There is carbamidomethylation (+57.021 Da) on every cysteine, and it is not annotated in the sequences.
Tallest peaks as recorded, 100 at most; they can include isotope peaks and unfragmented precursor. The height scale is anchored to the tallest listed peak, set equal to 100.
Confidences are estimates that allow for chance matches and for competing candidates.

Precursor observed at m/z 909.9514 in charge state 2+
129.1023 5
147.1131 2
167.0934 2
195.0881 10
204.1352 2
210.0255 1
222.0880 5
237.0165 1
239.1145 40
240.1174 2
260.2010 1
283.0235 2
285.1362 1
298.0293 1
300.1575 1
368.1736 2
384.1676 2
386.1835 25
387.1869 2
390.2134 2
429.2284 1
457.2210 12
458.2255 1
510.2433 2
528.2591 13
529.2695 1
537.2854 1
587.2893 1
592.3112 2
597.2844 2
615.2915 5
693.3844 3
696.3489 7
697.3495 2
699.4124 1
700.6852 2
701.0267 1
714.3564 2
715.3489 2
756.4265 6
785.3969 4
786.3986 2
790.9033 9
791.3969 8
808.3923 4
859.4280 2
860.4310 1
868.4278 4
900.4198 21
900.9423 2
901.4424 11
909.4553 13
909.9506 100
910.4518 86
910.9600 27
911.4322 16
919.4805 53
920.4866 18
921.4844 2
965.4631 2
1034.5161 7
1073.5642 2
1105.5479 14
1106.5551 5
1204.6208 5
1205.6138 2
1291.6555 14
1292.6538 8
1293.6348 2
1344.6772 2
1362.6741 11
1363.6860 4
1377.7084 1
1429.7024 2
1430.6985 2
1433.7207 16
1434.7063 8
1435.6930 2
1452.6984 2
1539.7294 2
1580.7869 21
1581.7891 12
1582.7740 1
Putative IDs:
#1 THFAASVADPERFWGK (0.99)
PTMs: none | Formula: C84H119N23O23 | Precursor error: +1.8 ppm | Cleavages seen: 14 of 15 | Protein: Acyl-CoA synthetase short-chain family member 3, mitochondrial (Acss3, Q14DH7) | Protein positions: 59-74 | Organism: Mus musculus | Observed mass: 1817.888 Da
Fragment assignments: 147.1131 (y1), 204.1352 (y2), 390.2134 (y3), 537.2854 (y4), 693.3844 (y5), 919.4805 (y7), 1034.5161 (y8), 1105.5479 (y9), 1204.6208 (y10), 1291.6555 (y11), 1362.6741 (y12), 1433.7207 (y13), 1580.7869 (y14), 790.9033 (y14²⁺), 859.4280 (y15²⁺), 239.1145 (b2), 386.1835 (b3), 457.2210 (b4), 528.2591 (b5), 615.2915 (b6), 714.3564 (b7), 785.3969 (b8), 900.4198 (b9), 1429.7024 (b13), 715.3489 (b13²⁺), 808.3923 (b14²⁺), 129.1023 (y1-H2O), 1344.6772 (y12-H2O), 368.1736 (b3-H2O), 510.2433 (b5-H2O), 597.2844 (b6-H2O), 696.3489 (b7-H2O), 429.2284 (a4), 900.9423 (parent-H2O²⁺), 901.4424 (parent-NH3²⁺), 909.9506 (parent²⁺), 285.1362 (int. HF), 240.1174 (b2 iso1), 387.1869 (b3 iso1), 458.2255 (b4 iso1), 697.3495 (b7-H2O iso1), 786.3986 (b8 iso1), 910.4518 (parent²⁺ iso1), 910.9600 (parent²⁺ iso2), 920.4866 (y7 iso1), 921.4844 (y7 iso2), 1106.5551 (y9 iso1), 1205.6138 (y10 iso1), 1292.6538 (y11 iso1), 1363.6860 (y12 iso1), 1430.6985 (b13 iso1), 1581.7891 (y14 iso1)

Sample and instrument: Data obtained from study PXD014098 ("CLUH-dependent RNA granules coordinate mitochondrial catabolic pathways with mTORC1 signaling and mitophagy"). The sample comes from Mus musculus. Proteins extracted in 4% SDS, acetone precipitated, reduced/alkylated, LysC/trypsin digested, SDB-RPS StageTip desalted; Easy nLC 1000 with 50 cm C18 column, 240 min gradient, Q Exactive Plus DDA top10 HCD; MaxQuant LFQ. Sample details: material: primary hepatocytes; genotype: liver-specific Cluh knockout. enzyme=trypsin. Fragmentation technique: HCD.